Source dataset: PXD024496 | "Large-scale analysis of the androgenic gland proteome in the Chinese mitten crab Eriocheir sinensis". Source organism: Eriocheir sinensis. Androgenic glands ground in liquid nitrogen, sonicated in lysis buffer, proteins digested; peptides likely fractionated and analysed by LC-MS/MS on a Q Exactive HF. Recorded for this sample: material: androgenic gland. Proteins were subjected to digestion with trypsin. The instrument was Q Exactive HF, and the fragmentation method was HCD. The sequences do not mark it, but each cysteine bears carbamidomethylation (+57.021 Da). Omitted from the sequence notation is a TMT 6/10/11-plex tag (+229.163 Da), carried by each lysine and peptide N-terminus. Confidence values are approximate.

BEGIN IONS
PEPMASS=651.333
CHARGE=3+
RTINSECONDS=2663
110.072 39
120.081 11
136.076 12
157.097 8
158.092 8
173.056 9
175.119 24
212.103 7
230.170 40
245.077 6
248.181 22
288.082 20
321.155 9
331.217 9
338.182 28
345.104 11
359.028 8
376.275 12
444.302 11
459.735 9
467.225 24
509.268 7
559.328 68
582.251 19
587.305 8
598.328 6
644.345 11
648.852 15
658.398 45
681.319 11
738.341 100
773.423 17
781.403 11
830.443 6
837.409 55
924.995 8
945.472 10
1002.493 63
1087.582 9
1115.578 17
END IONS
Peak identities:
  175.119 y1 +R
  338.182 y2 +Y
  467.225 y3 +E
  582.251 y4 +D
  681.319 y5 +V
  738.341 y6 +G
  837.409 y7 +V
  331.217 b1 +T
  444.302 b2 +I
  559.328 b3 +D
  658.398 b4 +V
  773.423 b5 +N[Deamidated]
  830.443 b6 +G
  945.472 b7 +D
  1002.493 b8 +G
  1115.578 b9 +L
  158.092 y1-NH3
  321.155 y2-NH3
  1087.582 a9
  157.097 VG internal
  173.056 N[Deamidated]G internal
  245.077 DE internal
  288.082 N[Deamidated]GD internal
  345.104 N[Deamidated]GDG internal
  136.076 immonium Y
  230.170 cleaved tag
Top candidate: TIDVN[Deamidated]GDGLVGVDEYR
Conf.: very high
Modifications: deamidation on N5 | Chemical formula: C81[13C]4H135N20[15N]O31 | Monoisotopic mass: 1950.9737 Da | Share of listed intensity explained: 79% | Bond coverage: 15 of 15 | Protein: Sarcoplasmic calcium-binding protein variant c (SCPc, A0A0B5JJZ2) | Protein positions: 112-127 | Observed mass: 1950.977 Da